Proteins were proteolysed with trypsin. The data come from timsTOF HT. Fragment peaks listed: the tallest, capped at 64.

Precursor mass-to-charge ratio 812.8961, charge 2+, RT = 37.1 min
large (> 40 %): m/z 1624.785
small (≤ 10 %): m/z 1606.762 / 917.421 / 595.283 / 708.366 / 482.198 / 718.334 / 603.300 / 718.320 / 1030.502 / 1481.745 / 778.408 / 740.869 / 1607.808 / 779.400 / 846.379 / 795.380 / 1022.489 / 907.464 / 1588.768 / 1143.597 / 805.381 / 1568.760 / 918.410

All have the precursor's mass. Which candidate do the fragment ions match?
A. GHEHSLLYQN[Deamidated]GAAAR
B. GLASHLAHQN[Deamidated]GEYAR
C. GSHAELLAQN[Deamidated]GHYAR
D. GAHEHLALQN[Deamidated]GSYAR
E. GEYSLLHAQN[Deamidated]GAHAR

C, sequence GSHAELLAQN[Deamidated]GHYAR. Matched b and y ions per candidate: 0 for A, 2 for B, 13 for C, 0 for D and 0 for E.

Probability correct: 99%
Peak identities: b5 = 482.198 | b6 = 595.283 | y5 = 603.300 | b7 = 708.366 | y6 = 718.320 | y13^2+ = 740.869 | b8 = 779.400 | y7 = 846.379 | b9 = 907.464 | y8 = 917.421 | b10 = 1022.489 | y9 = 1030.502 | y10 = 1143.597 | p = 1624.785